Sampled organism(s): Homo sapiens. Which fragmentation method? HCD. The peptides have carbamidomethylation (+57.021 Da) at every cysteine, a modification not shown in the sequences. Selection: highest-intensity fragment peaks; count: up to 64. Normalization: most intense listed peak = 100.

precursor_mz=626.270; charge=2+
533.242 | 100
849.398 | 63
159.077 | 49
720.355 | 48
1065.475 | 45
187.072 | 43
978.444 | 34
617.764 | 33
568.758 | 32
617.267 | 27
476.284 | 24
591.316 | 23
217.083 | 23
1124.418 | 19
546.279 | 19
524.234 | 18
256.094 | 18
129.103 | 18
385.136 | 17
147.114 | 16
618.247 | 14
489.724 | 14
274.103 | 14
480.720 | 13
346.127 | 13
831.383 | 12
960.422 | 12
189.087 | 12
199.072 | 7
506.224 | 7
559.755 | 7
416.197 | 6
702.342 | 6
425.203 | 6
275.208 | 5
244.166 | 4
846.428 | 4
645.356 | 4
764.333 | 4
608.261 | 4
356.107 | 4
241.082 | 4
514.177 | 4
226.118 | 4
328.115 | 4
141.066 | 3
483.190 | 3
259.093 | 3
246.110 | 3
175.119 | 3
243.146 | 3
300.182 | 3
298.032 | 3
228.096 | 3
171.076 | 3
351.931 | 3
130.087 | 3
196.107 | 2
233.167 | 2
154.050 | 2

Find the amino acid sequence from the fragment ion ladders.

The neutral mass calculated from the precursor m/z 626.270 and charge 2+ is 1250.525 Da.

y ladder, read from the C-terminal end, beginning with water plus a proton (19.018):
y1 147.114: +128.096 = K
y2 275.208: +128.094 = K
y4 476.284: +201.076 = possibly N + S (order not shown)
y5 591.316: +115.032 = D
y6 720.355: +129.039 = E
y7 849.398: +129.043 = E
y8 978.444: +129.046 = E
y9 1065.475: +87.031 = S
Last y ion to MH+: 186.06 = possibly A + D, or E + G (order not shown)

b series, N-terminal end first, starting from the mass of a proton (1.007):
b? 187.072: +186.065 = possibly W, or A + D, or E + G (order not shown)
b? 274.103: +87.031 = S

So far the sequence reads [gap 186.065]SEEED[gap 201.076]KK, with masses in place of the unread parts.

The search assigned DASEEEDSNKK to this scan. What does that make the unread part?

- DA: calculated 186.064, observed 186.065
- SN: calculated 201.075, observed 201.076
Its calculated mass is 1250.526 Da, and the precursor gives 1250.525.

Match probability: 99%
Fragment matches:
- y1-H2O, 129.103
- y1-NH3, 130.087
- y1, 147.114
- a2, 159.077
- b2, 187.072
- int SE-CO, 189.087
- int SE-H2O, 199.072
- int SE, 217.083
- int EE-H2O, 241.082
- int NK, 243.146
- a3, 246.110
- b3-H2O, 256.094
- int EE, 259.093
- b3, 274.103
- y2, 275.208
- int SEE-H2O, 328.115
- int SEE, 346.127
- b4-H2O, 385.136
- y7-H2O^2, 416.197
- y7^2, 425.203
- y4, 476.284
- y8-H2O^2, 480.720
- y8^2, 489.724
- b5-H2O, 514.177
- y9-H2O^2, 524.234
- y9^2, 533.242
- y10-H2O^2, 559.755
- y10^2, 568.758
- y5, 591.316
- precursor-H2O^2, 617.267
- precursor-NH3^2, 617.764
- y6-H2O, 702.342
- y6, 720.355
- y7-H2O, 831.383
- y7, 849.398
- y8-H2O, 960.422
- y8, 978.444
- y9, 1065.475